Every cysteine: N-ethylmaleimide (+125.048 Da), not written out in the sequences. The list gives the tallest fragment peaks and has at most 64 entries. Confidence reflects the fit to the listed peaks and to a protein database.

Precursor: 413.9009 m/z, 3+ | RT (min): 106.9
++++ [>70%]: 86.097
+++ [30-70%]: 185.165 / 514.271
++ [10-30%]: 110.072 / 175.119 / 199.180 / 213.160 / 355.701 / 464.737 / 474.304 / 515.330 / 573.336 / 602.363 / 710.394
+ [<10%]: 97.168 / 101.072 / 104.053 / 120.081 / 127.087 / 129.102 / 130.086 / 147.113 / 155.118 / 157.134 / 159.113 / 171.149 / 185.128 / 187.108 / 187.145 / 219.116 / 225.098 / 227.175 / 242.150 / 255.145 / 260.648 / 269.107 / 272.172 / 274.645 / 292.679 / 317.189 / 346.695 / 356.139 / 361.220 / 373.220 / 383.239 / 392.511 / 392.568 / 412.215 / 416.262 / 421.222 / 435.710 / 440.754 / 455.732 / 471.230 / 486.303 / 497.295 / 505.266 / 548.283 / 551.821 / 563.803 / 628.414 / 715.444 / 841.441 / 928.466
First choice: LVVSMHSLTPR
Probability: 0.99
Could also be: none
Modified residues: none
Chemical formula: C54H94N16O15S
Precursor error: +0.3 ppm
Backbone bonds with an ion: 10 of 10
Protein match: UDP-glucose:glycoprotein glucosyltransferase (Uggt, Q09332)
Position in protein: 104-114
Protein's organism: Drosophila melanogaster
Order not shown by the fragments: none
Peak assignments: 86.097 [immonium L/I] | 104.053 [immonium M] | 110.072 [immonium H] | 159.113 [internal VS-CO] | 175.119 [y1] | 185.165 [a2] | 187.108 [internal VS] | 213.160 [b2] | 225.098 [internal HS] | 255.145 [y2-NH3] | 269.107 [internal MH] | 272.172 [y2] | 346.695 [y6-H2O++] | 355.701 [y6++] | 356.139 [internal SMH] | 373.220 [y3] | 412.215 [y7-H2O++] | 421.222 [y7++] | 455.732 [y8-H2O++] | 464.737 [y8++] | 486.303 [y4] | 505.266 [y9-H2O++] | 514.271 [y9++] | 563.803 [y10++] | 573.336 [y5] | 710.394 [y6] | 841.441 [y7] | 928.466 [y8]

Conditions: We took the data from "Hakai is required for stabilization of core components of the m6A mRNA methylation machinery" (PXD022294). The sample derives from Drosophila melanogaster. Recorded for this sample: strain: S2R+; material: cells; genotype: control knockdown (lacZ dsRNA). Enzyme used for proteolysis: trypsin. Spectra from Q Exactive Plus, fragmentation method HCD.